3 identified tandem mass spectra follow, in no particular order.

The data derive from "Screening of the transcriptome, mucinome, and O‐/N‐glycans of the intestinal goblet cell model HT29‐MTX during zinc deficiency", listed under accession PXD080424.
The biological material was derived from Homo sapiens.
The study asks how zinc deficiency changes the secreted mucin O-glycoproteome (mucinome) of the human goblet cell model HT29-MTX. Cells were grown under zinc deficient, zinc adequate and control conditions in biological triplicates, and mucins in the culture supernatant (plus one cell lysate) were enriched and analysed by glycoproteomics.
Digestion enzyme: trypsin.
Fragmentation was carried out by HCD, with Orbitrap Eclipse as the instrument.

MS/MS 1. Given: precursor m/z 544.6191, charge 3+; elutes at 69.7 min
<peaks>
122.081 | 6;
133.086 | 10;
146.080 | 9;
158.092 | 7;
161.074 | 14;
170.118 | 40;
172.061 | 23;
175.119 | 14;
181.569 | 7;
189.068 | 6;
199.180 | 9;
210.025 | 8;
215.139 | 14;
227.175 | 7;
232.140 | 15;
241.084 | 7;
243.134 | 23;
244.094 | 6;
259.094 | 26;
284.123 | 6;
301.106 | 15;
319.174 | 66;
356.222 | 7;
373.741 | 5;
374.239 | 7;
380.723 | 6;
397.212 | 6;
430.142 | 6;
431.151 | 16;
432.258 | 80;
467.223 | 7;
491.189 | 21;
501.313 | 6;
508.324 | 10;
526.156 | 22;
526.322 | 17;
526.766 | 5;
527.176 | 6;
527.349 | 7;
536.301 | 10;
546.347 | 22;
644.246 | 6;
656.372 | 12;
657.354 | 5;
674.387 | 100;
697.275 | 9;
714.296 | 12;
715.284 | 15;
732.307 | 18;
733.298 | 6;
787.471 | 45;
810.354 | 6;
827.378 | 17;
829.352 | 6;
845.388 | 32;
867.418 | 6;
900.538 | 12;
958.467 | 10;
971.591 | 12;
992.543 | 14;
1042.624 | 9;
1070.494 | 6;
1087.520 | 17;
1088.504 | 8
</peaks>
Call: GMGTNEAAIIEILSGR (near certain)
Molecular formula: C68H118N20O24S
Peaks accounted for: y6 (674.387), y4 (432.258), y3 (319.174), y7 (787.471), b9 (845.388), int(IE) (243.134), b8 (732.307), b11 (1087.520), b9-H2O (827.378), y2 (232.140), b8-NH3 (715.284), a2 (161.074), int(IE-CO) (215.139), y1 (175.119), b8-H2O (714.296), y8 (900.538), y6-H2O (656.372), y9 (971.591), b10 (958.467), int(II-CO) (199.180), y10 (1042.624), int(IIE) (356.222), int(II) (227.175), y1-NH3 (158.092), int(NE) (244.094), b11-NH3 (1070.494), b2 (189.068), b7-NH3 (644.246), y6-NH3 (657.354)

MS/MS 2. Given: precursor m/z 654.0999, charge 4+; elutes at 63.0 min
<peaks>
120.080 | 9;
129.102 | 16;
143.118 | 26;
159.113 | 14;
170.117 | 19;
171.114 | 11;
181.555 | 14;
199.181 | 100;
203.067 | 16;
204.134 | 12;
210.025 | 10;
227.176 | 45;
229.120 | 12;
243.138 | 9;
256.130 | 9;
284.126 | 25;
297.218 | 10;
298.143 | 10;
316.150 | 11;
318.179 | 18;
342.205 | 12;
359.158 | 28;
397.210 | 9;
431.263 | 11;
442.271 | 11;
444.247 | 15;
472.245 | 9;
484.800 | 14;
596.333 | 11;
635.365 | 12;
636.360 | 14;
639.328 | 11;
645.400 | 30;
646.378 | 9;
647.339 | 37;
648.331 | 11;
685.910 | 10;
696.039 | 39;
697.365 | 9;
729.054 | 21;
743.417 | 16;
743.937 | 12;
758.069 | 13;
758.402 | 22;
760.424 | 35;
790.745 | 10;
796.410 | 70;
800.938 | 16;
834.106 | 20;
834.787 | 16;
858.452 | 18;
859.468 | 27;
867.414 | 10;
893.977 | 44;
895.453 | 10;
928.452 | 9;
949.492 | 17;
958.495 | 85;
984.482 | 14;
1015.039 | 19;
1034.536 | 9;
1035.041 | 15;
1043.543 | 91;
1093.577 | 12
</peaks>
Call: ILDSVGIEADDDRLNKVISELNGK (near certain)
Molecular formula: C111H189N31O41
Peaks accounted for: a2 (199.181), y19^2+ (1043.543), y17^2+ (958.495), y22^3+ (796.410), b2 (227.176), y16^2+ (893.977), y19^3+ (696.039), y6 (647.339), y7 (760.424), int(DSVG) (359.158), int(GI-CO) (143.118), y21^3+ 13C (758.402), y20^3+ (729.054), y23^3+ (834.106), y18^2+ (1015.039), y3 (318.179), y15^2+ (858.452), y17-H2O^2+ (949.492), int(DS) (203.067), y13^2+ (743.417), y14^2+ (800.938), y1-H2O (129.102), y19-NH3^2+ (1035.041), y21^3+ (758.069), y2 (204.134), int(LD) (229.120), b3 (342.205), y4 (431.263), int(GI) (171.114), int(LDS) (316.150), y17^3+ (639.328), y12^2+ (685.910), int(LDS-H2O) (298.143), y19-H2O^2+ (1034.536)

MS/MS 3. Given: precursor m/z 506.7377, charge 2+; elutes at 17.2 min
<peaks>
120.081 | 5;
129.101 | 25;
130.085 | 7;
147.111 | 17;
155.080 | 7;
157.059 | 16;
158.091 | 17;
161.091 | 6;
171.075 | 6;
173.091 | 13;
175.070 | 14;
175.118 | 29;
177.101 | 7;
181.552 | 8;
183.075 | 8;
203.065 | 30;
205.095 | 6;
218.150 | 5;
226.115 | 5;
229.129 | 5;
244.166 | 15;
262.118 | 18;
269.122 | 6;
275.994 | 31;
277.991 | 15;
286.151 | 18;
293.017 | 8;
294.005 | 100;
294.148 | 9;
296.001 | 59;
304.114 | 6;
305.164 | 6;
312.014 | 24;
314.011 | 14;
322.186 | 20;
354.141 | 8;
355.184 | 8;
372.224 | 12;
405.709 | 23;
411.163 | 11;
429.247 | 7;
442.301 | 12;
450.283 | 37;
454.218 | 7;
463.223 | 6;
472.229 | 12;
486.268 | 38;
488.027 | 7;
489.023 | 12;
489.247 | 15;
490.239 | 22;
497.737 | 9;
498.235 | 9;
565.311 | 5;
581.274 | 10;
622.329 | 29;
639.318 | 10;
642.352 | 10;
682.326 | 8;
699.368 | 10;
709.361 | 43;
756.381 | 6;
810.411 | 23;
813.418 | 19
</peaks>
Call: SDTSGDFRK (near certain)
Molecular formula: C41H65N13O17
Peaks accounted for: y6 (709.361), y3 (450.283), b2 (203.065), y5 (622.329), y1-H2O (129.101), y7 (810.411), y7^2+ (405.709), y1 (147.111), a2 (175.070), p-H2O^2+ 13C (498.235), p-H2O^2+ (497.737), y6^2+ (355.184), y1-NH3 (130.085), y8-H2O^2+ (454.218), y8^2+ (463.223), b3 (304.114), Imm-F (120.081), y4 (565.311)
Likely also present: EAGGGGVGGPGAK [z=2] - y2 (218.150), y4 (372.224), y5 (429.247), y6 (486.268), y11 (813.418)